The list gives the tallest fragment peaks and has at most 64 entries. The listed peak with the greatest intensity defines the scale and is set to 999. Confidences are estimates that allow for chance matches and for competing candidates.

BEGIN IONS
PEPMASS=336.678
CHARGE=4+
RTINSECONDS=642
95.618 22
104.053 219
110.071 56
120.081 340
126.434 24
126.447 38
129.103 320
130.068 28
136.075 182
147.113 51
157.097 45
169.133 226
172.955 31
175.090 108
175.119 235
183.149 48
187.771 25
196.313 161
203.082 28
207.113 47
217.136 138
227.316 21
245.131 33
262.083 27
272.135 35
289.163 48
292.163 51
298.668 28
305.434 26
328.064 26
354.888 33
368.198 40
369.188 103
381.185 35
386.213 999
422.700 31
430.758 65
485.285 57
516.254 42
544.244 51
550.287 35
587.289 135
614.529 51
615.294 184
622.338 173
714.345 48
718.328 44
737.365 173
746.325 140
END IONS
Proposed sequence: LMAYKDHVPNR
Chance of being right: 0.99
Next best: none in contention
Monoisotopic mass: 1342.6816 Da
Bonds covered: 7 of 10
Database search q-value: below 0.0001
Organism: Sordaria macrospora
Residues whose order the peaks leave open: L1-M2, A3-K5
Peak labels:
104.053 imm(M)
110.071 imm(H)
136.075 imm(Y)
175.119 y1
217.136 a2
245.131 b2
272.135 y2-NH3
289.163 y2
292.163 int YK
369.188 y6^2+
381.185 int KDH
386.213 y3
485.285 y4
550.287 y9^2+
622.338 y5
737.365 y6

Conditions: Source organism: Sordaria macrospora. The protease here was trypsin.